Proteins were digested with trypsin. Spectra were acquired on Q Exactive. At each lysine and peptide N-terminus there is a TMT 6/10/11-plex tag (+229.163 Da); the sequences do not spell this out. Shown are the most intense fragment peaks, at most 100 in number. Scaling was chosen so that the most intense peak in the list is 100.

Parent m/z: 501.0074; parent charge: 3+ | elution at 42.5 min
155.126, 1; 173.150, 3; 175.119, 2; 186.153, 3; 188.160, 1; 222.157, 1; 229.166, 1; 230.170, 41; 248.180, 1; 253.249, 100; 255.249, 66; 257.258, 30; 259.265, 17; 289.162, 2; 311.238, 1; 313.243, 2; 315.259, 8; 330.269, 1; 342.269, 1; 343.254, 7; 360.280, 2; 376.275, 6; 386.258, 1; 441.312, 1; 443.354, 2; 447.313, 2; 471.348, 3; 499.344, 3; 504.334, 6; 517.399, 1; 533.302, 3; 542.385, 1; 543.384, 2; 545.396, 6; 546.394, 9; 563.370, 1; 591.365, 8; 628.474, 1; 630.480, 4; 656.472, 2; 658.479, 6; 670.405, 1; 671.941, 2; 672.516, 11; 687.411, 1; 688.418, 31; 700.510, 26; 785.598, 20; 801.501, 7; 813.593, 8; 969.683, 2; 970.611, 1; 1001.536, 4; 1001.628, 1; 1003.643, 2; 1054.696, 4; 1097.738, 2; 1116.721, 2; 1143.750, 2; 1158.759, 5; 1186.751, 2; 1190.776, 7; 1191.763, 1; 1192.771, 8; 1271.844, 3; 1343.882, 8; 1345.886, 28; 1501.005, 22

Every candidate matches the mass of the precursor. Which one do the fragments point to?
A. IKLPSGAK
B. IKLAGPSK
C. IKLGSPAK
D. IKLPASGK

Candidate A: IKLPSGAK. How many b and y ions match? 13 for A, 8 for B, 10 for C and 9 for D.

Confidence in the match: near certain, 99%
Ion assignments: 230.170: cleaved tag | 688.418: y5 | 700.510: b2 | 1501.005: parent | 785.598: a3 | 672.516: a2 | 315.259: a1 | 591.365: y4 | 813.593: b3 | 343.254: b1 | 801.501: y6 | 504.334: y3 | 376.275: y1 | 1158.759: y7 | 1054.696: b6 | 499.344: b5++ | 447.313: y2 | 670.405: y5-H2O | 563.370: b7++